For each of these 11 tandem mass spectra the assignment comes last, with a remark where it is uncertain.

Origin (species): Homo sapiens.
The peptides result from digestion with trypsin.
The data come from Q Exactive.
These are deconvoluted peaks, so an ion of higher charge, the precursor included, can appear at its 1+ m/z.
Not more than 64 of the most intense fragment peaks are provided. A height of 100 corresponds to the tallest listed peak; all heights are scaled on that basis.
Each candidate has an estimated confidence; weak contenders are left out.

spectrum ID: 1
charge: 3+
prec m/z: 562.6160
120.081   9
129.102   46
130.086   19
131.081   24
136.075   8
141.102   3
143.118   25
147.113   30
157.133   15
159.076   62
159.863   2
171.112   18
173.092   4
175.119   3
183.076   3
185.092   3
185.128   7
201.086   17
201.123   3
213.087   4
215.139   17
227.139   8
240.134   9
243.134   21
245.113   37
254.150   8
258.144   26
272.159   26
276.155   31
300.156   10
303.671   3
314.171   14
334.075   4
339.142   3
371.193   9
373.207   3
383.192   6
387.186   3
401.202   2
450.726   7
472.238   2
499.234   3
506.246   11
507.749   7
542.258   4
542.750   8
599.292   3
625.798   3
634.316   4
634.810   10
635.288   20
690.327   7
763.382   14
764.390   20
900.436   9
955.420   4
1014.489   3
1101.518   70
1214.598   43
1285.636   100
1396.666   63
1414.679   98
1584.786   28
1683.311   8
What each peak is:
y1 +K: 147.11
y2 +E: 276.16
y4 +TE: 506.25
y5 +E: 635.29
y6 +K: 763.38
y7 +H: 900.44
y7(2+): 450.73
y8 +N: 1014.49
y8(2+): 507.75
y9 +S: 1101.52
y10 +I: 1214.60
y11 +A: 1285.64
y12 +E: 1414.68
y13(2+) +L: 764.39
y14 +G: 1584.79
b2 +TG: 159.08
b3 +L: 272.16
b4 +E: 401.20
b5 +A: 472.24
y1-H2O: 129.10
y1-NH3: 130.09
y2-H2O: 258.14
y3-H2O: 387.19
y4-NH3(2+): 245.11
y8-NH3(2+): 499.23
y9-H2O(2+): 542.26
y9-NH3(2+): 542.75
y10-NH3(2+): 599.29
y11-H2O(2+): 634.32
y11-NH3(2+): 634.81
y12-H2O: 1396.67
b3-H2O: 254.15
b4-H2O: 383.19
a2: 131.08
a4: 373.21
int(GL-CO): 143.12
int(AI-CO): 157.13
int(GL): 171.11
int(EA-CO): 173.09
int(EA-H2O): 183.08
int(AI): 185.13
int(EA): 201.09
int(IS): 201.12
int(LE-CO): 215.14
int(LE): 243.13
int(GLE): 300.16
int(LEA): 314.17
int(SNH): 339.14
int(GLEA): 371.19
Candidate: TGLEAISNHKETEEK
Conf.: firm
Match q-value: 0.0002

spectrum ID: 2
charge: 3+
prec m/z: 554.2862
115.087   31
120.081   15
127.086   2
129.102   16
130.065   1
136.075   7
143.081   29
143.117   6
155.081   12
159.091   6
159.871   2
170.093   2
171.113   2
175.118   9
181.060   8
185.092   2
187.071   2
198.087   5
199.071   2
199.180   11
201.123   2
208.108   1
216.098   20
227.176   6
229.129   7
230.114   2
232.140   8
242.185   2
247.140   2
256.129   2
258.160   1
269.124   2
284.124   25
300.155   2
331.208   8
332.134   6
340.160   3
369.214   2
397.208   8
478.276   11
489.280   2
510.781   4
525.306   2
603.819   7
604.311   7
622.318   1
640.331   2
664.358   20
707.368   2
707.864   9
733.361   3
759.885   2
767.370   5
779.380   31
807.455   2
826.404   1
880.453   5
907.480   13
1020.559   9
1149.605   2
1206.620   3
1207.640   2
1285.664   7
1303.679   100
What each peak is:
y1 +R: 175.12
y2 +G: 232.14
y3 +V: 331.21
y4 +F: 478.28
y5 +W: 664.36
y6 +D: 779.38
y7 +K: 907.48
y8 +L: 1020.56
y8(2+): 510.78
y9 +E: 1149.61
y10 +G: 1206.62
y10(2+): 603.82
y11 +P: 1303.68
y13(2+) +SQ: 759.89
b2 +AA: 143.08
b3 +S: 230.11
y11-H2O: 1285.66
y12-H2O(2+): 707.37
y12-NH3(2+): 707.86
b4-H2O: 340.16
a2: 115.09
int(PG-CO): 127.09
int(PG): 155.08
int(GE): 187.07
int(SQ-H2O): 198.09
int(SQ): 216.10
int(LK): 242.19
int(PGE): 284.12
int(GEL): 300.16
int(PGEL): 397.21
int(PGELK): 525.31
int(PGELKD): 640.33
imm(F): 120.08
imm(W): 159.09
Candidate: AASQPGELKDWFVGR
Conf.: firm
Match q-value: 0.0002

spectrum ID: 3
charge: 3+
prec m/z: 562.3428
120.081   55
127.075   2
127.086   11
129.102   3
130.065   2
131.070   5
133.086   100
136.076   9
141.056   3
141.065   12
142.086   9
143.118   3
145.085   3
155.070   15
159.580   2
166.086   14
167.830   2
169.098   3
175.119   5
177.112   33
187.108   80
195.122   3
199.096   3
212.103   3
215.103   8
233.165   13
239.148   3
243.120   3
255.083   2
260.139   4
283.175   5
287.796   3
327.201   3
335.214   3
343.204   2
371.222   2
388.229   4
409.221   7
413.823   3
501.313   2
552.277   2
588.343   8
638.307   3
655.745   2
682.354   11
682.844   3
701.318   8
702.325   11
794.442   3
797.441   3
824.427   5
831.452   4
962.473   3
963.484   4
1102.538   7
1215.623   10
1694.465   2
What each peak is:
y1 +R: 175.12
y2(2+) +N: 145.09
b2(2+) +KK: 129.10
b7: 797.44
imm(F): 120.08
Candidate: KKPTENVLIFLINR
Conf.: good
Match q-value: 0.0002

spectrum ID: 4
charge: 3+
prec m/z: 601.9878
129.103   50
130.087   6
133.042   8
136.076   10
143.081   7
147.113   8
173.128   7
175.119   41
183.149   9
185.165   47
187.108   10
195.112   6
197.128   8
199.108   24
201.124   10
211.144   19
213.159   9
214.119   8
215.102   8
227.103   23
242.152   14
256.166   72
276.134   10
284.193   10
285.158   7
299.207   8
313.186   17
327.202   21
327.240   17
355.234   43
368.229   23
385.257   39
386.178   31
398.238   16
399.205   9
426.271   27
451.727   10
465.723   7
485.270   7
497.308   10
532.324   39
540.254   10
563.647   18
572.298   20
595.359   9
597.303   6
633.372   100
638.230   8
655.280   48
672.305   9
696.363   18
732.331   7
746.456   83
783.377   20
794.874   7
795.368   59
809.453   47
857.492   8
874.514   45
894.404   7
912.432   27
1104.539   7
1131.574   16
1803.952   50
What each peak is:
y1 +R: 175.12
y3 +PL: 385.26
y4 +F: 532.32
y5 +T: 633.37
y6 +L: 746.46
y7 +Q: 874.51
y14(3+): 563.65
b3 +DNR: 386.18
b5 +PG: 540.25
b6 +D: 655.28
b7 +K: 783.38
b8(2+) +F: 465.72
y3-NH3: 368.23
y7-NH3: 857.49
b8-H2O: 912.43
parent: 1803.95
Candidate: DNRPGDKFQLTFPLR
Conf.: firm
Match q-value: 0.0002

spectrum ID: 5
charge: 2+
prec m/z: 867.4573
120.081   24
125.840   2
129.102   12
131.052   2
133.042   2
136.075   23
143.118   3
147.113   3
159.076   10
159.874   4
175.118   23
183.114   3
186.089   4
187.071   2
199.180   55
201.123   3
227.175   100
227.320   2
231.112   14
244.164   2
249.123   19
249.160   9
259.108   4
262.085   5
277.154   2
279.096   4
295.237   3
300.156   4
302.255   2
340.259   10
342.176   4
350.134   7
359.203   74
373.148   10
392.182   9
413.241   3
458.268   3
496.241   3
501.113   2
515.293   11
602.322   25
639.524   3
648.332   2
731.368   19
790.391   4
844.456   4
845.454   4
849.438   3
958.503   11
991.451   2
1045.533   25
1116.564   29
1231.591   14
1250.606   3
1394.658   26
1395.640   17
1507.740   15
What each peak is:
y1 +K: 147.11
y12: 1394.66
y13 +L: 1507.74
b2 +IL: 227.18
b3 +L: 340.26
b5 +M[Oxidation]D: 602.32
b8 +NNK: 958.50
y1-H2O: 129.10
a2: 199.18
Candidate: ILLM[Oxidation]DNNKLNSLDSK
Conf.: good
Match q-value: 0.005

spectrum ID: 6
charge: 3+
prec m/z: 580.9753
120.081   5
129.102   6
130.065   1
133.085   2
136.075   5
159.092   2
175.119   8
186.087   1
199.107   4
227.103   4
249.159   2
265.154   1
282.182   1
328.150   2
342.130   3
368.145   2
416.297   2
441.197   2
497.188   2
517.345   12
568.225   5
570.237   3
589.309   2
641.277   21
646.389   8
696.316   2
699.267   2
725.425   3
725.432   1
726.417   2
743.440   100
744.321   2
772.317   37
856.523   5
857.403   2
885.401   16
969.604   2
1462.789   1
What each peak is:
y6: 646.39
y7 +P: 743.44
y8 +I: 856.52
b9: 885.40
y1-H2O: 129.10
y7-H2O: 725.43
y7-NH3: 726.42
Candidate: RDPGSVGDTIPSAELVK
Conf.: tentative

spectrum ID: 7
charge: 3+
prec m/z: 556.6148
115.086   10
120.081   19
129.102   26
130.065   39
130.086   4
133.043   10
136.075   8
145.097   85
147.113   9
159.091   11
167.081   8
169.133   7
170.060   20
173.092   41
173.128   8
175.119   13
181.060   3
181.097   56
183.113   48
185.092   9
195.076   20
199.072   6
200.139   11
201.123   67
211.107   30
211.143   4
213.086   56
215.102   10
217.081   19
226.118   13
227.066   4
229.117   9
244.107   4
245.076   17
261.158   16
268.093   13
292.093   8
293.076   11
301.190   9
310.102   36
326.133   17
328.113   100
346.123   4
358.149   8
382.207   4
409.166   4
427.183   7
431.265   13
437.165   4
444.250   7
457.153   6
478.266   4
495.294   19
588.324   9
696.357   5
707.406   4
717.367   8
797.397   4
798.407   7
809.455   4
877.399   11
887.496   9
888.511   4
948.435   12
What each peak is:
y1 +R: 175.12
y4 +NWL: 588.32
y5 +E: 717.37
y6 +C[Carbamidomethyl]: 877.40
y7 +A: 948.44
b2 +LP: 211.14
b5 +VAN: 495.29
b5-NH3: 478.27
imm(C(cam)): 133.04
imm(W): 159.09
Candidate: LPVANPQAC[Carbamidomethyl]ENWLR
Conf.: good
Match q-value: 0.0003

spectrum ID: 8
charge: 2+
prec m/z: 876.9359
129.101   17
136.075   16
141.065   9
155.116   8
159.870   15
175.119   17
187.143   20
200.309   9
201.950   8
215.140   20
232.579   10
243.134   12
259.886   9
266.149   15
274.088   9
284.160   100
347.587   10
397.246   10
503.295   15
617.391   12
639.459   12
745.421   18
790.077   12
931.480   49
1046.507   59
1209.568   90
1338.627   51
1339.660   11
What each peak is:
y1 +R: 175.12
y5: 503.30
y7 +EI: 745.42
y9 +GE: 931.48
y10 +D: 1046.51
y11 +Y: 1209.57
y12 +E: 1338.63
b3-H2O: 284.16
b4-H2O: 397.25
int(TL-CO): 187.14
int(TL): 215.14
int(LE): 243.13
imm(Y): 136.08
Candidate: LSTLEYDGEEISGLAR
Conf.: good
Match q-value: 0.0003

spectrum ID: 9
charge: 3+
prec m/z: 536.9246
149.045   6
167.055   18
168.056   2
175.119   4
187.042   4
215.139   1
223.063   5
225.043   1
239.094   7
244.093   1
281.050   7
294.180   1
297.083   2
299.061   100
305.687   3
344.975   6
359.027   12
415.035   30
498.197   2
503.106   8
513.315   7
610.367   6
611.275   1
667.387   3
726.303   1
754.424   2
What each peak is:
y1 +R: 175.12
y4 +PLQ: 513.32
y5 +P: 610.37
y5(2+): 305.69
y6 +G: 667.39
y7 +S: 754.42
b5: 498.20
b6 +I: 611.28
b7 +D: 726.30
Candidate: TGHSDIDESGPPLQR
Conf.: good
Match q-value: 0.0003

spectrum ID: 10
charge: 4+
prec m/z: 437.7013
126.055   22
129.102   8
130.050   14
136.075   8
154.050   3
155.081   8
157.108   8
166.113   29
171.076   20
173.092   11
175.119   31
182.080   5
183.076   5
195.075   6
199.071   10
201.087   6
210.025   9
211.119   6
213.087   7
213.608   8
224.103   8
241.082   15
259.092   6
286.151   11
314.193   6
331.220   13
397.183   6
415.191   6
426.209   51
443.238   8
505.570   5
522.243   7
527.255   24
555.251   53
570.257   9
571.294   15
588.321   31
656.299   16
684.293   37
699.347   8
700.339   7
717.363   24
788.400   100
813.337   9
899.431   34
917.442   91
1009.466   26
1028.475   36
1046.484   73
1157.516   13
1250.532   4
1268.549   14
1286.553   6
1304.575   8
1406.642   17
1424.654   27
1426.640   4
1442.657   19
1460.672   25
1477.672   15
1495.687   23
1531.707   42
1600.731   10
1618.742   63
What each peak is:
y1 +R: 175.12
y2 +R: 331.22
y2(2+): 166.11
y4 +QE: 588.32
y5 +E: 717.36
y6 +A: 788.40
y7 +E: 917.44
y8 +E: 1046.48
y10 +EE: 1304.58
y11 +R: 1460.67
y12 +A: 1531.71
y13 +S: 1618.74
y1-H2O: 157.11
y2-NH3: 314.19
y3-NH3: 443.24
y4-NH3: 571.29
y4-NH3(2+): 286.15
y5-H2O: 699.35
y5-NH3: 700.34
y7-H2O: 899.43
y8-H2O: 1028.48
y9-H2O: 1157.52
y10-H2O: 1286.55
y11-H2O: 1442.66
y13-H2O: 1600.73
b2-H2O: 199.07
b4-H2O: 426.21
b4-H2O(2+): 213.61
b5-H2O: 555.25
b6-H2O: 684.29
b7-H2O: 813.34
int(EA-CO): 173.09
int(EA-H2O): 183.08
int(EA): 201.09
int(EE-H2O): 241.08
int(EE): 259.09
int(REE-H2O): 397.18
int(REE): 415.19
Candidate: ESAREEEEAEQERR
Conf.: firm
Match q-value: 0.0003

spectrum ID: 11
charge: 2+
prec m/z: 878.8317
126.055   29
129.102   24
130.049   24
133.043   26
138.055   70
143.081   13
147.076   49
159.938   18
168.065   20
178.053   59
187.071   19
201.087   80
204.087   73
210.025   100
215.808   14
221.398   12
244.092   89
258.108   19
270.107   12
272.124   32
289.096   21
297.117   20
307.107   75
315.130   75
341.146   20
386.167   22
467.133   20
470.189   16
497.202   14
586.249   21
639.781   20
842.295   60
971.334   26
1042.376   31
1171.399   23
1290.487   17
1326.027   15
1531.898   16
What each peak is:
y1 +Q: 147.08
y2 +C[Carbamidomethyl]: 307.11
y3 +C[Carbamidomethyl]: 467.13
y6 +KC[Carbamidomethyl]S: 842.30
y7 +E: 971.33
y8 +A: 1042.38
b3 +GGE: 244.09
b4 +A: 315.13
b5 +A: 386.17
b7 +EA: 586.25
y1-NH3: 130.05
y2-H2O: 289.10
b4-H2O: 297.12
b6-H2O: 497.20
int(AA): 143.08
int(GE): 187.07
int(EA): 201.09
int(GEA): 258.11
int(EAA): 272.12
imm(C(cam)): 133.04
Candidate: GGEAAEAEAEKC[Carbamidomethyl]SC[Carbamidomethyl]C[Carbamidomethyl]Q
Conf.: firm
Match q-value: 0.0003